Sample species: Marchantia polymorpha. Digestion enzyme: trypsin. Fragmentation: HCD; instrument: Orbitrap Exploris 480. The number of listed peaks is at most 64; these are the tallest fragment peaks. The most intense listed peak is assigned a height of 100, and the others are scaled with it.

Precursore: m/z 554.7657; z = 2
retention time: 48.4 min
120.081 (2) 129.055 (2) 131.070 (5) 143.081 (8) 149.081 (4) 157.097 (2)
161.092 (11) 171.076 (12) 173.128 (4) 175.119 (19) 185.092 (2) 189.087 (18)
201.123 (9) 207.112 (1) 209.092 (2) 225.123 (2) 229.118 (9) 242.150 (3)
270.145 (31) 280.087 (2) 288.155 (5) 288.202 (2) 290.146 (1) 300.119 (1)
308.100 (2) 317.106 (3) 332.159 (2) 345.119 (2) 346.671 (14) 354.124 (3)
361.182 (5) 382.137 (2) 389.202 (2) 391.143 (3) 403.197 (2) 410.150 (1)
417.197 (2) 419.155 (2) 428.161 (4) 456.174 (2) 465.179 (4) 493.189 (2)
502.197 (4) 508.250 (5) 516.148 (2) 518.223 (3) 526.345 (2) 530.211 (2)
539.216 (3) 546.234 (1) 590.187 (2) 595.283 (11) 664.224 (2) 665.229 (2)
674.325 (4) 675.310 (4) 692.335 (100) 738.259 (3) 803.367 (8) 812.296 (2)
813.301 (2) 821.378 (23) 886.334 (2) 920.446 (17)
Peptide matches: {"STVEPSFADR": "very high, 99%"}
Chemical formula: C47H73N13O18; Calculated monoisotopic mass: 1107.5197 Da; Cleavages seen: 8 of 9; Measured neutral mass: 1107.517 Da; Order taken from the database: S1-T2
Fragment matches:
120.081 (2)[immonium F] 129.055 (2)[?] 131.070 (5)[?] 143.081 (8)[?] 149.081 (4)[?] 157.097 (2)[int. PS-28]
161.092 (11)[a2] 171.076 (12)[b2-18] 173.128 (4)[int. TV-28] 175.119 (19)[y1] 185.092 (2)[int. PS] 189.087 (18)[b2]
201.123 (9)[int. TV] 207.112 (1)[?] 209.092 (2)[?] 225.123 (2)[?] 229.118 (9)[int. VE] 242.150 (3)[?]
270.145 (31)[b3-18] 280.087 (2)[?] 288.155 (5)[b3] 288.202 (2)[?] 290.146 (1)[y2] 300.119 (1)[?]
308.100 (2)[?] 317.106 (3)[?] 332.159 (2)[int. PSF] 345.119 (2)[?] 346.671 (14)[y6^2] 354.124 (3)[?]
361.182 (5)[y3] 382.137 (2)[?] 389.202 (2)[a4] 391.143 (3)[?] 403.197 (2)[int. PSFA] 410.150 (1)[?]
417.197 (2)[b4] 419.155 (2)[?] 428.161 (4)[?] 456.174 (2)[?] 465.179 (4)[?] 493.189 (2)[?]
502.197 (4)[?] 508.250 (5)[y4] 516.148 (2)[?] 518.223 (3)[int. PSFAD] 526.345 (2)[?] 530.211 (2)[?]
539.216 (3)[?] 546.234 (1)[?] 590.187 (2)[?] 595.283 (11)[y5] 664.224 (2)[?] 665.229 (2)[?]
674.325 (4)[y6-18] 675.310 (4)[y6-17] 692.335 (100)[y6] 738.259 (3)[?] 803.367 (8)[y7-18] 812.296 (2)[?]
813.301 (2)[?] 821.378 (23)[y7] 886.334 (2)[?] 920.446 (17)[y8]